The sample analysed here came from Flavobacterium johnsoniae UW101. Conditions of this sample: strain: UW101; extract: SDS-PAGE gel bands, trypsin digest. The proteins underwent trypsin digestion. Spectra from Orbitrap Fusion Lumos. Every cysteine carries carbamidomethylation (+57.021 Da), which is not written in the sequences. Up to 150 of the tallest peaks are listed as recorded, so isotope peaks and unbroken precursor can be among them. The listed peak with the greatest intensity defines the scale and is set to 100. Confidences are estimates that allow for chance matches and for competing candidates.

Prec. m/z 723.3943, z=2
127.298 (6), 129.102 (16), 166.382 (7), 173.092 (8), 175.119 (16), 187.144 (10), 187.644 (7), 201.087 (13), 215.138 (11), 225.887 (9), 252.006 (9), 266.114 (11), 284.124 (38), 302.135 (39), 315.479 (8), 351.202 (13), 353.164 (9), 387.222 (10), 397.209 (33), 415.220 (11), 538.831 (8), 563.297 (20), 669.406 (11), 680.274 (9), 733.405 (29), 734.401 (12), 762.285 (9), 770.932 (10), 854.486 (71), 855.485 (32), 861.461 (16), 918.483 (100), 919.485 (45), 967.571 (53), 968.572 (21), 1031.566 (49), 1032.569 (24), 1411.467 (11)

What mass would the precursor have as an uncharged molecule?
1444.774 Da; that is (m/z − 1.00728) times 2.

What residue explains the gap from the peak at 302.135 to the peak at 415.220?
The distance between the peaks is 113.085, which fits the residue mass of leucine or isoleucine (L/I), 113.084.

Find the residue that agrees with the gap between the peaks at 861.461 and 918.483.
Observed difference: 57.022. Matching residue: glycine (G). Residue mass: 57.021.

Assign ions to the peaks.
175.119: y_1+ +R
563.297: y_5+
733.405: y_7+ +GI
861.461: y_8+ +Q
918.483: y_9+ +G
1031.566: y_10+ +I
201.087: b_2+ +EA
302.135: b_3+ +T
415.220: b_4+ +I
669.406: y_7-CH4SO+
854.486: y_9-CH4SO+
967.571: y_10-CH4SO+
284.124: b_3-H2O+
397.209: b_4-H2O+
173.092: a_2+
387.222: a_4+
187.144: internal TI-CO
215.138: internal TI
855.485: y_9-CH4SO+ M+1
919.485: y_9+ M+1
968.572: y_10-CH4SO+ M+1
1032.569: y_10+ M+1

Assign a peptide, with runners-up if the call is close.
EATIIGQGIGM[+15.9949]ALR (secure, 99%)

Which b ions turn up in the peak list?
b2, b3 and b4.

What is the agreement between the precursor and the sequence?
Taking 723.3927 as the calculated m/z, the error equals +2.2 ppm.